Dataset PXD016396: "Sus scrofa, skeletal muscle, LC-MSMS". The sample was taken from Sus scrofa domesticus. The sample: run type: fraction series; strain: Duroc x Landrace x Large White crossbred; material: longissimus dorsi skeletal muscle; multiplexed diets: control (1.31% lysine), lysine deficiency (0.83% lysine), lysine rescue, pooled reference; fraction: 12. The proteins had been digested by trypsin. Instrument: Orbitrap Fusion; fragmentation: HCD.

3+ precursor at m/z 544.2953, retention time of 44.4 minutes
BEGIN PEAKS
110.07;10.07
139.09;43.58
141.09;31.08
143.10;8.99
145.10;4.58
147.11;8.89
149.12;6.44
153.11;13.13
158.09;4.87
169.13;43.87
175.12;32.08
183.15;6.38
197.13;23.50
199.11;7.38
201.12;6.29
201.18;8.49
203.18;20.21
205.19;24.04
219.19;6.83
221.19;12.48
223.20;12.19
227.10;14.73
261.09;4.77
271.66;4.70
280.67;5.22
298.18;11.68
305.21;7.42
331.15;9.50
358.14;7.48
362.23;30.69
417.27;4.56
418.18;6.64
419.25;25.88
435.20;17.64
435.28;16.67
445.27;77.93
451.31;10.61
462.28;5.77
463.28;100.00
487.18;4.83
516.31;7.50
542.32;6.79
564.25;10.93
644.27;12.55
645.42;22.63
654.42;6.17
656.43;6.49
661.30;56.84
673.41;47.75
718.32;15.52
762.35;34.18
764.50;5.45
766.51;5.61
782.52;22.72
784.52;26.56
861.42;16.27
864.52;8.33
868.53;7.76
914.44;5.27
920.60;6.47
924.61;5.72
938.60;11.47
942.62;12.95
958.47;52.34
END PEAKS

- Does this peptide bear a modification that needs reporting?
  Affirmative: an iTRAQ 8-plex tag on the N-terminus.

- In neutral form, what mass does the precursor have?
  It comes to 1629.864 Da, via (m/z − 1.00728) × 3.

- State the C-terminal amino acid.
  Arginine (R)

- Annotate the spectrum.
  175.12 y1 +R, 435.20 y3 +ME, 564.25 y4 +E, 661.30 y5 +P, 331.15 y5²⁺, 762.35 y6 +T, 861.42 y7 +V, 958.47 y8 +P, 463.28 b2 +[iTRAQ8plex]-GT, 673.41 b4 +PL, 158.09 y1-NH3, 418.18 y3-NH3, 644.27 y5-NH3, 445.27 b2-H2O, 542.32 b3-H2O, 435.28 a2, 169.13 internal PV-CO, 197.13 internal PV, 199.11 internal TP, 201.12 internal VT, 227.10 internal PE, 261.09 internal EM, 298.18 internal PVT, 358.14 internal PEM, 487.18 internal PEME

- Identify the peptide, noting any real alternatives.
  [iTRAQ8plex]-GTPLPVTPEMER [0.99]